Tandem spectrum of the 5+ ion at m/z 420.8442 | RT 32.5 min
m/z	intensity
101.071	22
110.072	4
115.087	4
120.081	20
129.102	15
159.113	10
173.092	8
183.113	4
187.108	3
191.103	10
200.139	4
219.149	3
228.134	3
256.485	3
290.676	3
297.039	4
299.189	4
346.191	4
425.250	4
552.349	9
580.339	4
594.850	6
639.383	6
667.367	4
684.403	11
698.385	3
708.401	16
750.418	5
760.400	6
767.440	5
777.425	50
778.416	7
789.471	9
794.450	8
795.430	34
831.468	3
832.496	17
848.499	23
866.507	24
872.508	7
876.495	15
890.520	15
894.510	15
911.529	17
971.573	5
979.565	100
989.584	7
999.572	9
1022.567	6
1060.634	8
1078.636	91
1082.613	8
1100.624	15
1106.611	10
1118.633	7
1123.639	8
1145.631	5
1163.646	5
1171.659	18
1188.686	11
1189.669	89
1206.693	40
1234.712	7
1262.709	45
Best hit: PSKGPLQSVQVFGRKKTATA
Probability correct: 0.90
Other candidates: n/a
Monoisotopic mass: 2099.1851 Da
Share of listed intensity explained: 69%
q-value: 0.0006
Protein: Small ribosomal subunit protein uS9 (Rps16, P14131)
Observed mass: 2099.185 Da
What each peak is: 101.071 = Imm-Q; 120.081 = Imm-F; 159.113 = int SV-CO; 173.092 = y(2)-H2O; 187.108 = int SV; 191.103 = y(2); 200.139 = int VQ-CO; 228.134 = int VQ; 290.676 = b(6)++; 346.191 = b(7)-NH3++; 552.349 = a(6); 580.339 = b(6); 594.850 = y(11)-H2O++; 639.383 = y(18)+++; 708.401 = b(7); 767.440 = a(8); 777.425 = b(8)-H2O; 778.416 = b(8)-NH3; 795.430 = b(8); 832.496 = y(8); 866.507 = a(9); 876.495 = b(9)-H2O; 894.510 = b(9); 911.529 = b(17)-NH3++; 979.565 = y(9); 1022.567 = b(10); 1060.634 = y(10)-H2O; 1078.636 = y(10); 1188.686 = y(11)-H2O; 1189.669 = y(11)-NH3; 1206.693 = y(11)

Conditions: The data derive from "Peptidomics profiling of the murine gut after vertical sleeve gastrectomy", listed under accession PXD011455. The sample under study is from Mus musculus. There was no protease digestion in this experiment. These spectra were measured on Q Exactive.